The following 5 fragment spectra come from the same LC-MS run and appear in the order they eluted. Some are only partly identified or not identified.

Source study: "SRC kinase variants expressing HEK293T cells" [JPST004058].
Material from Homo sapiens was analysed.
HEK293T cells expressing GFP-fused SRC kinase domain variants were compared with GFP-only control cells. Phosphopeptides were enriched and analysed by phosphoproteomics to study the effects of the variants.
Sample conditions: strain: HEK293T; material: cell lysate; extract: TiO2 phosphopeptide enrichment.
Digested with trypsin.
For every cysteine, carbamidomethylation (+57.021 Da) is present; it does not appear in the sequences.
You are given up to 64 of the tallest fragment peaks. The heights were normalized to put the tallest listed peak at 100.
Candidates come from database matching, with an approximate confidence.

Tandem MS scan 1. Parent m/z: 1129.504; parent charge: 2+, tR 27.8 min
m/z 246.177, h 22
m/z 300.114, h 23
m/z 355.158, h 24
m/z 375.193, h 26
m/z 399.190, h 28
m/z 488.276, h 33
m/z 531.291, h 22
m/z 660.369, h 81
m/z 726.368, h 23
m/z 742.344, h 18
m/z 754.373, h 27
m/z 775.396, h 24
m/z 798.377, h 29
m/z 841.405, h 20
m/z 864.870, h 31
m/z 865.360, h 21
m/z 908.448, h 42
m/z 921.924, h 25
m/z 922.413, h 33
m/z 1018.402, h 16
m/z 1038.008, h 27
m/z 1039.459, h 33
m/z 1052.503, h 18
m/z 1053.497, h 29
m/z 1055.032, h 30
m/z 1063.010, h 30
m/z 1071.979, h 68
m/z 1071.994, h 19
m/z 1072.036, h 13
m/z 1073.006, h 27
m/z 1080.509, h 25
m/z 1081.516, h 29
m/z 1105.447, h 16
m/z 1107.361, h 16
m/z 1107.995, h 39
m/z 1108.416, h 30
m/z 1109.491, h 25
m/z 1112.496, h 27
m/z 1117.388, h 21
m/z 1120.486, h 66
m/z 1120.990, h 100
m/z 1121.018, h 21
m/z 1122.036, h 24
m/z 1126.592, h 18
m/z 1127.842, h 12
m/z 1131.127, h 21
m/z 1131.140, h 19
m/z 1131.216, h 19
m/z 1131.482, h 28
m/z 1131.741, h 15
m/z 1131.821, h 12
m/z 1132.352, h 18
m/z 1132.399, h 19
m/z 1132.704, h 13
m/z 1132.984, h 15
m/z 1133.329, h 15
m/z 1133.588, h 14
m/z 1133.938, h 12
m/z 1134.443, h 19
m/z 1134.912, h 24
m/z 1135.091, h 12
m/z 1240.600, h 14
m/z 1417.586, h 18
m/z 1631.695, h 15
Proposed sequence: DTTVISHSPNTSY[+79.9663]DTALEAR, probability 0.75; else DTTVISHSPNTS[+79.9663]YDTALEAR, probability 0.15
Same sequence; the site is what is uncertain.
Organism: Homo sapiens
Annotated peaks, assuming the first:
m/z 246.177, h 22, label unassigned
m/z 300.114, h 23, label b(3)-18
m/z 355.158, h 24, label unassigned
m/z 375.193, h 26, label y(3)
m/z 399.190, h 28, label b(4)-18
m/z 488.276, h 33, label y(4)
m/z 531.291, h 22, label unassigned
m/z 660.369, h 81, label y(6)
m/z 726.368, h 23, label unassigned
m/z 742.344, h 18, label unassigned
m/z 754.373, h 27, label b(7)
m/z 775.396, h 24, label y(7)
m/z 798.377, h 29, label unassigned
m/z 841.405, h 20, label b(8)
m/z 864.870, h 31, label y(15)^2
m/z 865.360, h 21, label unassigned
m/z 908.448, h 42, label unassigned
m/z 921.924, h 25, label unassigned
m/z 922.413, h 33, label unassigned
m/z 1018.402, h 16, label unassigned
m/z 1038.008, h 27, label unassigned
m/z 1039.459, h 33, label unassigned
m/z 1052.503, h 18, label b(10)
m/z 1053.497, h 29, label unassigned
m/z 1055.032, h 30, label unassigned
m/z 1063.010, h 30, label unassigned
m/z 1071.979, h 68, label unassigned
m/z 1071.994, h 19, label y(19)^2
m/z 1072.036, h 13, label unassigned
m/z 1073.006, h 27, label unassigned
m/z 1080.509, h 25, label precursor-98^2
m/z 1081.516, h 29, label unassigned
m/z 1105.447, h 16, label y(9)
m/z 1107.361, h 16, label unassigned
m/z 1107.995, h 39, label unassigned
m/z 1108.416, h 30, label unassigned
m/z 1109.491, h 25, label unassigned
m/z 1112.496, h 27, label unassigned
m/z 1117.388, h 21, label unassigned
m/z 1120.486, h 66, label precursor-18^2
m/z 1120.990, h 100, label precursor-17^2
m/z 1121.018, h 21, label unassigned
m/z 1122.036, h 24, label unassigned
m/z 1126.592, h 18, label unassigned
m/z 1127.842, h 12, label unassigned
m/z 1131.127, h 21, label unassigned
m/z 1131.140, h 19, label unassigned
m/z 1131.216, h 19, label unassigned
m/z 1131.482, h 28, label unassigned
m/z 1131.741, h 15, label unassigned
m/z 1131.821, h 12, label unassigned
m/z 1132.352, h 18, label unassigned
m/z 1132.399, h 19, label unassigned
m/z 1132.704, h 13, label unassigned
m/z 1132.984, h 15, label unassigned
m/z 1133.329, h 15, label unassigned
m/z 1133.588, h 14, label unassigned
m/z 1133.938, h 12, label unassigned
m/z 1134.443, h 19, label unassigned
m/z 1134.912, h 24, label unassigned
m/z 1135.091, h 12, label unassigned
m/z 1240.600, h 14, label b(12)
m/z 1417.586, h 18, label y(12)
m/z 1631.695, h 15, label unassigned

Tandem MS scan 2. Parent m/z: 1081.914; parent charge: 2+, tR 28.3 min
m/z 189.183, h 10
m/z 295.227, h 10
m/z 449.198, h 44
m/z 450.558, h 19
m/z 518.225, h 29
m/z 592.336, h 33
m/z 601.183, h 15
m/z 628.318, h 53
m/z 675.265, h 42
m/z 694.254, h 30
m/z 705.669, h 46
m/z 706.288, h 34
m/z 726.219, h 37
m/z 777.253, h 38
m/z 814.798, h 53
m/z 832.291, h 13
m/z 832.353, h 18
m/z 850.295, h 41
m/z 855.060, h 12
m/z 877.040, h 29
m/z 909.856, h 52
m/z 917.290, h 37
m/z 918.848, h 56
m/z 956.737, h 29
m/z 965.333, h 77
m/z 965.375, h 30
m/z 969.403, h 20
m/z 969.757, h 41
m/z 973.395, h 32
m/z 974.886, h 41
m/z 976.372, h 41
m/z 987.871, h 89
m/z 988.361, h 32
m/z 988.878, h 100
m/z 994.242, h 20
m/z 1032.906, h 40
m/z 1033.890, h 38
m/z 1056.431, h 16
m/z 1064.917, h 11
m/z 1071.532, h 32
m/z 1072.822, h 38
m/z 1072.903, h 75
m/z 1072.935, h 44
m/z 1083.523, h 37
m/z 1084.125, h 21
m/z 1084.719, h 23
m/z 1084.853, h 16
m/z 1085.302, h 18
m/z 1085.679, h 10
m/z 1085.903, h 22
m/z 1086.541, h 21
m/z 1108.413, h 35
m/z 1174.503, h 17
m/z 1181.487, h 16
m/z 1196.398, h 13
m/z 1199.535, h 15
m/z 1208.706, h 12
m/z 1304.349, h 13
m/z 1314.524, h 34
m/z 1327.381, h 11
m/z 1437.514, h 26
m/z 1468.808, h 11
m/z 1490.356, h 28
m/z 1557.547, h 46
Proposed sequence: STPYSAY[+79.9663]DPETY[+79.9663]TGHWK, probability 0.85
Mods: phosphorylation on Y7 and phosphorylation on Y12
Share of listed intensity explained: 23%
Organism: Homo sapiens
Residues whose order the peaks leave open: S1-T2, P3-Y4, S5-Y7, P9-Y12, T13-K17
Annotated peaks:
m/z 189.183, h 10, label unassigned
m/z 295.227, h 10, label unassigned
m/z 449.198, h 44, label b(4)
m/z 450.558, h 19, label unassigned
m/z 518.225, h 29, label b(5)-18
m/z 592.336, h 33, label unassigned
m/z 601.183, h 15, label unassigned
m/z 628.318, h 53, label y(5)
m/z 675.265, h 42, label unassigned
m/z 694.254, h 30, label unassigned
m/z 705.669, h 46, label unassigned
m/z 706.288, h 34, label unassigned
m/z 726.219, h 37, label unassigned
m/z 777.253, h 38, label unassigned
m/z 814.798, h 53, label unassigned
m/z 832.291, h 13, label b(7)-18
m/z 832.353, h 18, label unassigned
m/z 850.295, h 41, label b(7)
m/z 855.060, h 12, label unassigned
m/z 877.040, h 29, label unassigned
m/z 909.856, h 52, label unassigned
m/z 917.290, h 37, label unassigned
m/z 918.848, h 56, label unassigned
m/z 956.737, h 29, label unassigned
m/z 965.333, h 77, label b(8)
m/z 965.375, h 30, label unassigned
m/z 969.403, h 20, label unassigned
m/z 969.757, h 41, label unassigned
m/z 973.395, h 32, label unassigned
m/z 974.886, h 41, label unassigned
m/z 976.372, h 41, label unassigned
m/z 987.871, h 89, label y(15)^2
m/z 988.361, h 32, label unassigned
m/z 988.878, h 100, label unassigned
m/z 994.242, h 20, label unassigned
m/z 1032.906, h 40, label precursor-98^2
m/z 1033.890, h 38, label unassigned
m/z 1056.431, h 16, label unassigned
m/z 1064.917, h 11, label unassigned
m/z 1071.532, h 32, label unassigned
m/z 1072.822, h 38, label unassigned
m/z 1072.903, h 75, label precursor-18^2
m/z 1072.935, h 44, label unassigned
m/z 1083.523, h 37, label unassigned
m/z 1084.125, h 21, label unassigned
m/z 1084.719, h 23, label unassigned
m/z 1084.853, h 16, label unassigned
m/z 1085.302, h 18, label unassigned
m/z 1085.679, h 10, label unassigned
m/z 1085.903, h 22, label unassigned
m/z 1086.541, h 21, label unassigned
m/z 1108.413, h 35, label unassigned
m/z 1174.503, h 17, label unassigned
m/z 1181.487, h 16, label y(9)-17
m/z 1196.398, h 13, label unassigned
m/z 1199.535, h 15, label unassigned
m/z 1208.706, h 12, label unassigned
m/z 1304.349, h 13, label unassigned
m/z 1314.524, h 34, label unassigned
m/z 1327.381, h 11, label unassigned
m/z 1437.514, h 26, label unassigned
m/z 1468.808, h 11, label unassigned
m/z 1490.356, h 28, label unassigned
m/z 1557.547, h 46, label unassigned

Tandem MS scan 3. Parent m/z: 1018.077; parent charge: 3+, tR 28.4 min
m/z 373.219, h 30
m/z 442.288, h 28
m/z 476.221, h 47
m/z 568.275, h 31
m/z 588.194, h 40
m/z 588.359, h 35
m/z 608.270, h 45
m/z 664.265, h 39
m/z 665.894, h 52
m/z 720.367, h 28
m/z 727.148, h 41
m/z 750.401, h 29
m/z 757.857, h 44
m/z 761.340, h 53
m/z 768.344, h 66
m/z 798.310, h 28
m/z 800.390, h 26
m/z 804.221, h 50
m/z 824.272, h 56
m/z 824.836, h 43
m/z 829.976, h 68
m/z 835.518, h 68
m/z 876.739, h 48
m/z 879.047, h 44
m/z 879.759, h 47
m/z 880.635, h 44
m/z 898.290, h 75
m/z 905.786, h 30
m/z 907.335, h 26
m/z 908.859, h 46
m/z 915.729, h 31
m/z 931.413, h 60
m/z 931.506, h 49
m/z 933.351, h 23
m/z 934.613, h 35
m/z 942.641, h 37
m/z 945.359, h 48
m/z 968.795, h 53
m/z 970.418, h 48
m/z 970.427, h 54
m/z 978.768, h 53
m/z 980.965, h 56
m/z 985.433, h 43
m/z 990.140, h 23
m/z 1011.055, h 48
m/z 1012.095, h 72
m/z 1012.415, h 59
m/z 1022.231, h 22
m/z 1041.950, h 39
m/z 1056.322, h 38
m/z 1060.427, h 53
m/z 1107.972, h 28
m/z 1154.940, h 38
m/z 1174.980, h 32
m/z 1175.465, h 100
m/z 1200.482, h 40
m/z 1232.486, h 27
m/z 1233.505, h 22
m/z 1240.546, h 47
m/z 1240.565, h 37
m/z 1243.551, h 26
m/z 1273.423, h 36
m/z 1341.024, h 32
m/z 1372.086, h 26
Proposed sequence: GTDMLADGGDGGEFDREDEDPEY[+79.9663]KPTR, probability 0.60
Annotated peaks:
m/z 373.219, h 30, label y(3)
m/z 442.288, h 28, label unassigned
m/z 476.221, h 47, label unassigned
m/z 568.275, h 31, label unassigned
m/z 588.194, h 40, label unassigned
m/z 588.359, h 35, label unassigned
m/z 608.270, h 45, label unassigned
m/z 664.265, h 39, label unassigned
m/z 665.894, h 52, label unassigned
m/z 720.367, h 28, label unassigned
m/z 727.148, h 41, label unassigned
m/z 750.401, h 29, label unassigned
m/z 757.857, h 44, label unassigned
m/z 761.340, h 53, label unassigned
m/z 768.344, h 66, label unassigned
m/z 798.310, h 28, label unassigned
m/z 800.390, h 26, label unassigned
m/z 804.221, h 50, label unassigned
m/z 824.272, h 56, label unassigned
m/z 824.836, h 43, label unassigned
m/z 829.976, h 68, label unassigned
m/z 835.518, h 68, label unassigned
m/z 876.739, h 48, label unassigned
m/z 879.047, h 44, label unassigned
m/z 879.759, h 47, label unassigned
m/z 880.635, h 44, label unassigned
m/z 898.290, h 75, label unassigned
m/z 905.786, h 30, label unassigned
m/z 907.335, h 26, label unassigned
m/z 908.859, h 46, label unassigned
m/z 915.729, h 31, label unassigned
m/z 931.413, h 60, label unassigned
m/z 931.506, h 49, label unassigned
m/z 933.351, h 23, label b(10)
m/z 934.613, h 35, label unassigned
m/z 942.641, h 37, label unassigned
m/z 945.359, h 48, label unassigned
m/z 968.795, h 53, label unassigned
m/z 970.418, h 48, label unassigned
m/z 970.427, h 54, label y(7)
m/z 978.768, h 53, label unassigned
m/z 980.965, h 56, label unassigned
m/z 985.433, h 43, label precursor-98^3
m/z 990.140, h 23, label unassigned
m/z 1011.055, h 48, label unassigned
m/z 1012.095, h 72, label unassigned
m/z 1012.415, h 59, label precursor-17^3
m/z 1022.231, h 22, label unassigned
m/z 1041.950, h 39, label unassigned
m/z 1056.322, h 38, label unassigned
m/z 1060.427, h 53, label y(17)^2
m/z 1107.972, h 28, label unassigned
m/z 1154.940, h 38, label b(22)^2
m/z 1174.980, h 32, label y(20)^2
m/z 1175.465, h 100, label unassigned
m/z 1200.482, h 40, label unassigned
m/z 1232.486, h 27, label y(21)^2
m/z 1233.505, h 22, label unassigned
m/z 1240.546, h 47, label unassigned
m/z 1240.565, h 37, label unassigned
m/z 1243.551, h 26, label unassigned
m/z 1273.423, h 36, label unassigned
m/z 1341.024, h 32, label unassigned
m/z 1372.086, h 26, label unassigned

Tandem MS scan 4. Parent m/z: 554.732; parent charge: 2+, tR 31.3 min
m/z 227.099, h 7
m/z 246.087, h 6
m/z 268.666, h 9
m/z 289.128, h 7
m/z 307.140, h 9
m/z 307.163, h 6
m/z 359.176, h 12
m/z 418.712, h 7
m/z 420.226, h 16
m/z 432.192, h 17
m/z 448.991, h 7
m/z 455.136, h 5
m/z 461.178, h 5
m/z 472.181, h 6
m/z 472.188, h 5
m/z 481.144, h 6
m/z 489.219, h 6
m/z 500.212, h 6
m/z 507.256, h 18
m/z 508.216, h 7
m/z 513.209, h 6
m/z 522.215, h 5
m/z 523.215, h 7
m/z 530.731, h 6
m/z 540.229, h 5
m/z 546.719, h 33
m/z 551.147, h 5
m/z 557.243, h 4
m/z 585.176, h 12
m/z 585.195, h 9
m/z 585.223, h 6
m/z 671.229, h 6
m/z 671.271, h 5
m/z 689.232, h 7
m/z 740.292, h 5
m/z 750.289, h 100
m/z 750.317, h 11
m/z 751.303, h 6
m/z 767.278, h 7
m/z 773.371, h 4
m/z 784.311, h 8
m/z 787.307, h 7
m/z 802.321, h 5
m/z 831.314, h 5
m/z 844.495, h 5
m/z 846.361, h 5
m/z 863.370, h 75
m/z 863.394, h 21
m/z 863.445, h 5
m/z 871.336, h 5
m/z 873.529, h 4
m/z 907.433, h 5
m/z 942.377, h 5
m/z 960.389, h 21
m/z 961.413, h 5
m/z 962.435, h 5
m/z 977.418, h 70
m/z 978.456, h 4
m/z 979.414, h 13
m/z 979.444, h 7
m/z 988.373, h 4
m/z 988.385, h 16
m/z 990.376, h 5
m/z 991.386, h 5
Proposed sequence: MNLY[+79.9663]SLCK, probability 0.99
Mods: phosphorylation on Y4
Share of listed intensity explained: 54%
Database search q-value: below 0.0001
Organism: Homo sapiens
Residues whose order the peaks leave open: C7-K8
Annotated peaks:
m/z 227.099, h 7, label unassigned
m/z 246.087, h 6, label b(2)
m/z 268.666, h 9, label unassigned
m/z 289.128, h 7, label unassigned
m/z 307.140, h 9, label y(2)
m/z 307.163, h 6, label unassigned
m/z 359.176, h 12, label b(3)
m/z 418.712, h 7, label unassigned
m/z 420.226, h 16, label y(3)
m/z 432.192, h 17, label y(6)^2
m/z 448.991, h 7, label unassigned
m/z 455.136, h 5, label unassigned
m/z 461.178, h 5, label unassigned
m/z 472.181, h 6, label unassigned
m/z 472.188, h 5, label unassigned
m/z 481.144, h 6, label unassigned
m/z 489.219, h 6, label y(7)^2
m/z 500.212, h 6, label unassigned
m/z 507.256, h 18, label y(4)
m/z 508.216, h 7, label unassigned
m/z 513.209, h 6, label unassigned
m/z 522.215, h 5, label unassigned
m/z 523.215, h 7, label unassigned
m/z 530.731, h 6, label unassigned
m/z 540.229, h 5, label unassigned
m/z 546.719, h 33, label unassigned
m/z 551.147, h 5, label unassigned
m/z 557.243, h 4, label unassigned
m/z 585.176, h 12, label b(4)-17
m/z 585.195, h 9, label unassigned
m/z 585.223, h 6, label unassigned
m/z 671.229, h 6, label b(5)-18
m/z 671.271, h 5, label unassigned
m/z 689.232, h 7, label b(5)
m/z 740.292, h 5, label unassigned
m/z 750.289, h 100, label y(5)
m/z 750.317, h 11, label unassigned
m/z 751.303, h 6, label unassigned
m/z 767.278, h 7, label unassigned
m/z 773.371, h 4, label unassigned
m/z 784.311, h 8, label b(6)-18
m/z 787.307, h 7, label unassigned
m/z 802.321, h 5, label b(6)
m/z 831.314, h 5, label unassigned
m/z 844.495, h 5, label unassigned
m/z 846.361, h 5, label y(6)-17
m/z 863.370, h 75, label y(6)
m/z 863.394, h 21, label unassigned
m/z 863.445, h 5, label unassigned
m/z 871.336, h 5, label unassigned
m/z 873.529, h 4, label unassigned
m/z 907.433, h 5, label unassigned
m/z 942.377, h 5, label unassigned
m/z 960.389, h 21, label y(7)-17
m/z 961.413, h 5, label unassigned
m/z 962.435, h 5, label unassigned
m/z 977.418, h 70, label y(7)
m/z 978.456, h 4, label unassigned
m/z 979.414, h 13, label unassigned
m/z 979.444, h 7, label unassigned
m/z 988.373, h 4, label unassigned
m/z 988.385, h 16, label unassigned
m/z 990.376, h 5, label unassigned
m/z 991.386, h 5, label unassigned

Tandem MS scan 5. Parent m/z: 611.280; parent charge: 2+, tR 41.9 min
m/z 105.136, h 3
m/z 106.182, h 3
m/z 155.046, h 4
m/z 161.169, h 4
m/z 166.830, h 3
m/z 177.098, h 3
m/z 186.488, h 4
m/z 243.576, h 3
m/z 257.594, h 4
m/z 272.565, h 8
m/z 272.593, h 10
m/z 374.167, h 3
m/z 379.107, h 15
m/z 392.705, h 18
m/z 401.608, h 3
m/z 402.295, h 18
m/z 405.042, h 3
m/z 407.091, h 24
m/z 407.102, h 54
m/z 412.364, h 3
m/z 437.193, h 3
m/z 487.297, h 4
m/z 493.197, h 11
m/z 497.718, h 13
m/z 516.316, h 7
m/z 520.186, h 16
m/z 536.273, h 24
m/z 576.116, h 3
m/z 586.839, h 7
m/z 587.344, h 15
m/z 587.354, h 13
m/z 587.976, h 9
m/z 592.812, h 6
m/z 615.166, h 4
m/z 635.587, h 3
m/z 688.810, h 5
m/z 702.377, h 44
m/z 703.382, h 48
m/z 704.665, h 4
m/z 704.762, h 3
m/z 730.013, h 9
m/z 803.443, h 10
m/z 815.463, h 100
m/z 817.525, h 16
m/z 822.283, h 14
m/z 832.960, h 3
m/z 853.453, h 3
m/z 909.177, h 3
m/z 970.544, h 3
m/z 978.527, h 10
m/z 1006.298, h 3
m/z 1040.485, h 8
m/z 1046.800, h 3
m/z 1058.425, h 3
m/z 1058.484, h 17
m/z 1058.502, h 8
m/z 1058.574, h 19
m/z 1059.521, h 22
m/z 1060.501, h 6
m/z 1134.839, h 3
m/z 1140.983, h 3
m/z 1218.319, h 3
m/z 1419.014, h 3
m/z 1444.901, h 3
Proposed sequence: YY[+79.9663]IDADLLR, probability 0.90; else Y[+79.9663]YIDADLLR, probability 0.05
Same sequence; the site is what is uncertain.
Mods: phosphorylation on Y2
Share of listed intensity explained: 36%
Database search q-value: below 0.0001
Organism: Homo sapiens
Residues whose order the peaks leave open: Y1-Y2, D6-R9
Annotated peaks, assuming the first:
m/z 105.136, h 3, label unassigned
m/z 106.182, h 3, label unassigned
m/z 155.046, h 4, label unassigned
m/z 161.169, h 4, label unassigned
m/z 166.830, h 3, label unassigned
m/z 177.098, h 3, label unassigned
m/z 186.488, h 4, label unassigned
m/z 243.576, h 3, label unassigned
m/z 257.594, h 4, label unassigned
m/z 272.565, h 8, label unassigned
m/z 272.593, h 10, label unassigned
m/z 374.167, h 3, label unassigned
m/z 379.107, h 15, label a(2)
m/z 392.705, h 18, label unassigned
m/z 401.608, h 3, label unassigned
m/z 402.295, h 18, label unassigned
m/z 405.042, h 3, label unassigned
m/z 407.091, h 24, label unassigned
m/z 407.102, h 54, label b(2)
m/z 412.364, h 3, label unassigned
m/z 437.193, h 3, label unassigned
m/z 487.297, h 4, label unassigned
m/z 493.197, h 11, label unassigned
m/z 497.718, h 13, label unassigned
m/z 516.316, h 7, label y(4)
m/z 520.186, h 16, label b(3)
m/z 536.273, h 24, label unassigned
m/z 576.116, h 3, label unassigned
m/z 586.839, h 7, label unassigned
m/z 587.344, h 15, label unassigned
m/z 587.354, h 13, label y(5)
m/z 587.976, h 9, label unassigned
m/z 592.812, h 6, label unassigned
m/z 615.166, h 4, label unassigned
m/z 635.587, h 3, label unassigned
m/z 688.810, h 5, label unassigned
m/z 702.377, h 44, label y(6)
m/z 703.382, h 48, label unassigned
m/z 704.665, h 4, label unassigned
m/z 704.762, h 3, label unassigned
m/z 730.013, h 9, label unassigned
m/z 803.443, h 10, label unassigned
m/z 815.463, h 100, label y(7)
m/z 817.525, h 16, label unassigned
m/z 822.283, h 14, label unassigned
m/z 832.960, h 3, label unassigned
m/z 853.453, h 3, label unassigned
m/z 909.177, h 3, label unassigned
m/z 970.544, h 3, label unassigned
m/z 978.527, h 10, label unassigned
m/z 1006.298, h 3, label unassigned
m/z 1040.485, h 8, label y(8)-18
m/z 1046.800, h 3, label unassigned
m/z 1058.425, h 3, label unassigned
m/z 1058.484, h 17, label unassigned
m/z 1058.502, h 8, label unassigned
m/z 1058.574, h 19, label unassigned
m/z 1059.521, h 22, label unassigned
m/z 1060.501, h 6, label unassigned
m/z 1134.839, h 3, label unassigned
m/z 1140.983, h 3, label unassigned
m/z 1218.319, h 3, label unassigned
m/z 1419.014, h 3, label unassigned
m/z 1444.901, h 3, label unassigned